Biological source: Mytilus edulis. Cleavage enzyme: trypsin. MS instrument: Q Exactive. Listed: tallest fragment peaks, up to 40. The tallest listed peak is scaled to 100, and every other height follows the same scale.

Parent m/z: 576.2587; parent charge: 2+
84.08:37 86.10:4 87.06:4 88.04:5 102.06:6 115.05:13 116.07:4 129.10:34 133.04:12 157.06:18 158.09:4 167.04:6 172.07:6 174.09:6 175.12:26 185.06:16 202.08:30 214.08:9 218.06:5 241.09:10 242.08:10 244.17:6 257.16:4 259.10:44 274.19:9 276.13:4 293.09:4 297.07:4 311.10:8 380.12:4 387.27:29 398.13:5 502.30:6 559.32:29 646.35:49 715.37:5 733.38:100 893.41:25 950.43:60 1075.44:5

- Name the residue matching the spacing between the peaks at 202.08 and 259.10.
  The difference is 57.02, which corresponds to glycine (G), residue mass 57.02.

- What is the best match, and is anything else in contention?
  SNGC(+57.02)SSGDIVR [almost certain]

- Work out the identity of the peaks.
  86.10 is immonium L/I, 87.06 is immonium N, 88.04 is immonium D, 133.04 is immonium C(cam), 158.09 is y1-NH3, 172.07 is internal-NG, 174.09 is a2, 175.12 is y1, 185.06 is b2-NH3, 202.08 is b2, 218.06 is internal-GC(+57.02), 241.09 is b3-H2O, 242.08 is b3-NH3, 257.16 is y2-NH3, 259.10 is b3, 274.19 is y2, 387.27 is y3, 502.30 is y4, 559.32 is y5, 646.35 is y6, 715.37 is y7-H2O, 733.38 is y7, 893.41 is y8, 950.43 is y9

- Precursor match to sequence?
  -0.7 ppm, based on a calculated m/z of 576.2591.

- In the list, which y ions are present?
  y1, y2, y3, y4, y5, y6, y7, y8 and y9.

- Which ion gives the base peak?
  m/z 733.38 corresponds to y7, i.e. the last 7 residues (SSGDIVR), charge 1+.

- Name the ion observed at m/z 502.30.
  At m/z 502.30: y4, corresponding to the last 4 residues (DIVR), charge 1+.